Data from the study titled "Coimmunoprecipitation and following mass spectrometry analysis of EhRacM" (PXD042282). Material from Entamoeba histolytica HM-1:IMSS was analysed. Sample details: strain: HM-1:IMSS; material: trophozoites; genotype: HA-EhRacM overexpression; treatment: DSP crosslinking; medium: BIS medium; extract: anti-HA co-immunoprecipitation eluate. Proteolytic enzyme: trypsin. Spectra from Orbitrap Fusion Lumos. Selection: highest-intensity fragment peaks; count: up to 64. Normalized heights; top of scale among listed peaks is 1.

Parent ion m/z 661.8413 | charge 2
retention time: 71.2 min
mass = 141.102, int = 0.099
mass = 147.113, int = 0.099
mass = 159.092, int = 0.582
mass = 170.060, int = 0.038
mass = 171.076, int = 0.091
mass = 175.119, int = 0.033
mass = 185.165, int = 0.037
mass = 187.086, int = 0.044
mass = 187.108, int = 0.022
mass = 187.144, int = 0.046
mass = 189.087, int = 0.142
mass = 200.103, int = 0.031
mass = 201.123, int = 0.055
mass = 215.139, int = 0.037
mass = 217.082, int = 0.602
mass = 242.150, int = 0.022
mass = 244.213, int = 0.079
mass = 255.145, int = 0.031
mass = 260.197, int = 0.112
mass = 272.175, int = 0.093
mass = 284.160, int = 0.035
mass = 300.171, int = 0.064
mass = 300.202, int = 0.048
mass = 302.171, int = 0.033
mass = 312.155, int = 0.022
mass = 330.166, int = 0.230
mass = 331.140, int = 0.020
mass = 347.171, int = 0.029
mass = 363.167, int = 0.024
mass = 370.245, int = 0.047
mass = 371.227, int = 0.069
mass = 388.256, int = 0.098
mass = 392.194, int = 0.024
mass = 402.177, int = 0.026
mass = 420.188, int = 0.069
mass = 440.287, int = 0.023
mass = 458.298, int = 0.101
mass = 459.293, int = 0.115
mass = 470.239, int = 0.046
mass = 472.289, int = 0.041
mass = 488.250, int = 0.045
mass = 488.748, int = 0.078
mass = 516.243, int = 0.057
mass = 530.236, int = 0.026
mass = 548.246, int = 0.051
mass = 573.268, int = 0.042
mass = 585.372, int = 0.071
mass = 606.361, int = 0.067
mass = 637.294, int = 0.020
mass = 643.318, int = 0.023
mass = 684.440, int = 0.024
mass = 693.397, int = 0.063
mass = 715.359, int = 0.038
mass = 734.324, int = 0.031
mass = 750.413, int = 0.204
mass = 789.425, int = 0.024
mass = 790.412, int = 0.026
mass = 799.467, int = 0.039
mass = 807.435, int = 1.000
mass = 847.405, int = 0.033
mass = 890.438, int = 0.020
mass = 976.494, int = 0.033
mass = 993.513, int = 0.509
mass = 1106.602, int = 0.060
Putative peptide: TDLWGGSFAQLK - 99%
Modifications: none
Formula: C61H91N15O18
Calculated monoisotopic mass: 1321.6667 Da
Explained intensity: 76%
Bonds covered: 10 of 11
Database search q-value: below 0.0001
Protein match: Metallo-beta-lactamase family protein (EHI_068560, C4LU47)
Protein positions: 168-179
Residues whose order the peaks leave open: T1-D2
Assignments:
807.44 → y8+
217.08 → b2+
159.09 → imm W
993.51 → y9+
330.17 → b3+
750.41 → y7+
189.09 → a2+
459.29 → y4+
260.20 → y2+
147.11 → y1+
388.26 → y3+
272.18 → internal LW-CO
488.75 → y9-NH3++
371.23 → y3-NH3+
606.36 → y5+
300.17 → internal LW
693.40 → y6+
1106.60 → y10+
516.24 → b4+
370.25 → y3-H2O+
488.25 → a4+
573.27 → b5+
976.49 → y9-NH3+
302.17 → a3+
200.10 → internal AQ
347.17 → internal FAQ
790.41 → y8-NH3+
363.17 → internal GSFA
789.43 → y8-H2O+
242.15 → internal QL
312.16 → b3-H2O+
Likely interfering peptide: TDTRYPVGFM(+15.99)DVLSIPR (3+, m/z 661.67): y1+ 175.12, y4+ 472.29, y5+ 585.37, b5+ 637.29, y6+ 684.44, y7+ 799.47, b8+ 890.44